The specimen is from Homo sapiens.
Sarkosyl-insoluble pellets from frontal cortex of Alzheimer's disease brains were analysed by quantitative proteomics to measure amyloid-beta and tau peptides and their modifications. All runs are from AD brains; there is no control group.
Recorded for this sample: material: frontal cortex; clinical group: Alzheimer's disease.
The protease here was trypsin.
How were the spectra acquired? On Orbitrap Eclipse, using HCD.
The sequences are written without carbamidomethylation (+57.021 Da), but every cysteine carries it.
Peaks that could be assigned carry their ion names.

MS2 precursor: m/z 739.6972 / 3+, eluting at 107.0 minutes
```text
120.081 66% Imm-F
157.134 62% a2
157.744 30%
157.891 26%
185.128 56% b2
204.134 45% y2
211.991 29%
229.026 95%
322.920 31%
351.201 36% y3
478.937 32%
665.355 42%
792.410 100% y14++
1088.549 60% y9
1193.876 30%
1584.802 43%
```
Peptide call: LASDCSPGELVHMLNELFGK, probable, 90%
Modified residues: only the fixed ones | Calculated monoisotopic mass: 2216.0606 Da | Mass error: +4.1 ppm | Explained intensity: 54% | Protein: Adenylate cyclase type 2 (ADCY2, Q08462) | Precursor neutral mass: 2216.070 Da | Residues the ladder does not order: L1-A2, S3-S6, P7-V11, H12-L17, G19-K20